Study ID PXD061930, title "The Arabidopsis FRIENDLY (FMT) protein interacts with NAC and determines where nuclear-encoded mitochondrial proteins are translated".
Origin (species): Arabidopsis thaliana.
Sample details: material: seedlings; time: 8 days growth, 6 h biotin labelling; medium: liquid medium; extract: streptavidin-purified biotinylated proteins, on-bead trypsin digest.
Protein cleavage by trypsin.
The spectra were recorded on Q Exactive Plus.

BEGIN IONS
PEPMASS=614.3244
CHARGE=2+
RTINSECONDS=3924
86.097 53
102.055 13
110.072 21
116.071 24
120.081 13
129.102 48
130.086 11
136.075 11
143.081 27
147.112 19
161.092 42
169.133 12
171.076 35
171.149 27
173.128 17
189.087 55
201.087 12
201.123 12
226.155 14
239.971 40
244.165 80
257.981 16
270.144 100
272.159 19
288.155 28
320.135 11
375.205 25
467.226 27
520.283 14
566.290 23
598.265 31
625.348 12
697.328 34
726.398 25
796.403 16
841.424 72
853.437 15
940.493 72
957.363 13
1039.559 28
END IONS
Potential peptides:
- STVVN(+0.98)THLMPK - 99%
Mods: deamidation on N5 | Formula: C53H90N14O17S | Theoretical neutral mass: 1226.6329 Da | Intensity explained: 71% | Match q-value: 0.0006 | Order not fixed by the main ion series: S1-T2, H7-L8
Assigned peaks:
- imm(L/I), 86.10
- imm(H), 110.07
- y1-H2O, 129.10
- y1-NH3, 130.09
- y1, 147.11
- a2, 161.09
- b2-H2O, 171.08
- int TV-CO, 173.13
- b2, 189.09
- int TV, 201.12
- y2-H2O, 226.16
- y2, 244.17
- b3-H2O, 270.14
- b3, 288.16
- y3, 375.21
- int N(+0.98)THL, 467.23
- y9(2+), 520.28
- y5, 625.35
- y6, 726.40
- y7, 841.42
- b8, 853.44
- y8, 940.49
- y9, 1039.56